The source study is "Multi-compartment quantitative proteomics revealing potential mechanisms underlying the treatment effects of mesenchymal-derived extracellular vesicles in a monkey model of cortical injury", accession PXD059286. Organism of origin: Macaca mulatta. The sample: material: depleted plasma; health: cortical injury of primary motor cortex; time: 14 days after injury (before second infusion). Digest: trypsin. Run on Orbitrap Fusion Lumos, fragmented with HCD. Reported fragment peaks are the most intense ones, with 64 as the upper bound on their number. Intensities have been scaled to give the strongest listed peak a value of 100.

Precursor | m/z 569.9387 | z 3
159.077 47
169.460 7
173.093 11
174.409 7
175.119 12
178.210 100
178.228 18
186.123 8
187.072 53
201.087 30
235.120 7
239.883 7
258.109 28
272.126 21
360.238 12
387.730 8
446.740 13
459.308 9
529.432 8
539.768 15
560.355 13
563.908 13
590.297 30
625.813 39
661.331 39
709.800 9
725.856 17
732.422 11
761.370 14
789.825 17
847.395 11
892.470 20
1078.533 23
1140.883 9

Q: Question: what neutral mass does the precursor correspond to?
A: The m/z less the proton mass (1.00728), all multiplied by 3, is 1706.794 Da.

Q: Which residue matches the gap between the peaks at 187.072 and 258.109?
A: A residue mass of 71.037, that of alanine (A), matches the observed gap of 71.037.

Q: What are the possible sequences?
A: DAAEAATGEC[+57.0215]TATVGKR
Confidence: confident, 99%

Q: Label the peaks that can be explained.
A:
  159.077 a2
  173.093 internal-AT
  175.119 y1
  186.123 internal-GK
  187.072 b2
  201.087 internal-AE
  258.109 b3
  272.126 internal-AAE
  360.238 y3
  446.740 y8++
  459.308 y4
  539.768 y10++
  560.355 y5
  590.297 y11++
  625.813 y12++
  661.331 y13++
  725.856 y14++
  761.370 y15++
  892.470 y8
  1078.533 y10

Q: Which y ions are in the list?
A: y1, y3, y4, y5, y8, y10, y11, y12, y13, y14 and y15.

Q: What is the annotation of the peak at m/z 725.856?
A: Ion y14++ is the peak at m/z 725.856: the last 14 residues (EAATGECTATVGKR), charge 2+.

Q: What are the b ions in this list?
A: b2 and b3.